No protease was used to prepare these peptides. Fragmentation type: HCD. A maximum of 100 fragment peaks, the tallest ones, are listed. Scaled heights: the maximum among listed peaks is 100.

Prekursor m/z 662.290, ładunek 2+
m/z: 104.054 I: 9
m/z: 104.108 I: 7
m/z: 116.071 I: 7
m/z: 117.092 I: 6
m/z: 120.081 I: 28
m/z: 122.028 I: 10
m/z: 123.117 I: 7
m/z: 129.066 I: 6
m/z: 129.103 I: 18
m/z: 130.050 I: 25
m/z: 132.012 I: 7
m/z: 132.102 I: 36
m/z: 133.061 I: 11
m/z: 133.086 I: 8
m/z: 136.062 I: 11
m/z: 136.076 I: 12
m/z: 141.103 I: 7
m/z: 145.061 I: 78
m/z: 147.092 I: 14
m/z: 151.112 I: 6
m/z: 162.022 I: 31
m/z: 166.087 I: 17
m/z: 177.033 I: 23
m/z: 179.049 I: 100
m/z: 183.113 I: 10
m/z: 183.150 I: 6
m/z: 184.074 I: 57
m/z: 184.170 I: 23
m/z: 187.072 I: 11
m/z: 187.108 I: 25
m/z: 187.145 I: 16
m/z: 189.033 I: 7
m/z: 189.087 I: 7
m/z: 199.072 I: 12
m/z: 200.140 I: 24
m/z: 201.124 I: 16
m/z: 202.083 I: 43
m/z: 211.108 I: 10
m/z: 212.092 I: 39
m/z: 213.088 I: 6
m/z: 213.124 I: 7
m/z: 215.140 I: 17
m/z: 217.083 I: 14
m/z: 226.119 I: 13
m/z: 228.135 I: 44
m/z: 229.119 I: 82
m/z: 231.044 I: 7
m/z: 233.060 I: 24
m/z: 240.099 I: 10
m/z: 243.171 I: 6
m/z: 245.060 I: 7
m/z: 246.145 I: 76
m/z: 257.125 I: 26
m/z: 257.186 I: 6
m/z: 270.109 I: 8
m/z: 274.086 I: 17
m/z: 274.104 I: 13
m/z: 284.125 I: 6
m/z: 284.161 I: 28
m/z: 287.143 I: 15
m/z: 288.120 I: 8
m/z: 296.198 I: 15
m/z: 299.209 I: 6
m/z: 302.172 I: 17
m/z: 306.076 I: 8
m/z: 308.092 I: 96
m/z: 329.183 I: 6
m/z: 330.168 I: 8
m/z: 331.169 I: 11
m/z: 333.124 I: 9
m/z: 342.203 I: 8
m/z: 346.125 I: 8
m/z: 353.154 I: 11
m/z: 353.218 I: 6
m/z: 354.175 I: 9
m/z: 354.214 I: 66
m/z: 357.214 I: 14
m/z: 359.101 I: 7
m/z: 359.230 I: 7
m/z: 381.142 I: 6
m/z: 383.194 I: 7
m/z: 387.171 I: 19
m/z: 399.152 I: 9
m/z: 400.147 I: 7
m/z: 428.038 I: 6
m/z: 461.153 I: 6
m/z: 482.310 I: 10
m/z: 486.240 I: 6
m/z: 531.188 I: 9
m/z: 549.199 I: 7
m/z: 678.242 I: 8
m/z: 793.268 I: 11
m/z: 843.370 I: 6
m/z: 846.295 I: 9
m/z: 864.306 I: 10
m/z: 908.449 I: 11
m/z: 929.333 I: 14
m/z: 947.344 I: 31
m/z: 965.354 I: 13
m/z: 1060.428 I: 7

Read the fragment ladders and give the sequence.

Since the precursor at m/z 662.290 has charge 2+, its neutral mass is 1322.565 Da.

The y series goes from the C-terminus, and its starting value is water plus a proton (19.018):
y1 132.102: +113.084 = L/I
y2 246.145: +114.043 = N
y3 359.230: +113.085 = L/I
From the last y ion to the whole peptide (MH+): 964.34 = a stretch of undetermined residues

From a start of one proton (1.007), the b ions read from the N-terminal end:
b2 145.061: +144.054 = perhaps G + S (order unknown)
b3 202.083: +57.022 = G
b4 333.124: +131.041 = M
b6 549.199: +216.075 = perhaps C + L/I, or D + T, or E + S (order unknown)
b7 678.242: +129.043 = E
b8 793.268: +115.026 = D
b9 864.306: +71.038 = A
b10 965.354: +101.048 = T
MH+ - H2O - last b ion: 340.21 = a stretch of undetermined residues

Result: <gap 144.054>GM<gap 216.075>EDATLNL, incomplete where a mass is shown. I and L are not distinguished.

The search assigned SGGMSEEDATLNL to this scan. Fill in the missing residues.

Gap 144.054 -> SG (144.053)
Gap 216.075 -> SE (216.075)
Whole peptide: calculated 1322.566 Da, measured 1322.565.

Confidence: 0.99
Annotated peaks: 104.054: imm. M | 132.102: y_1 | 145.061: b_2 | 184.074: b_3-H2O | 202.083: b_3 | 228.135: y_2-H2O | 229.119: y_2-NH3 | 246.145: y_2 | 270.109: internal DAT-H2O | 288.120: internal DAT | 329.183: internal TLN | 333.124: b_4 | 342.203: y_3-NH3 | 346.125: internal SEE | 359.230: y_3 | 461.153: internal SEED | 531.188: b_6-H2O | 549.199: b_6 | 678.242: b_7 | 793.268: b_8 | 846.295: b_9-H2O | 864.306: b_9 | 947.344: b_10-H2O | 965.354: b_10 | 1060.428: b_11-H2O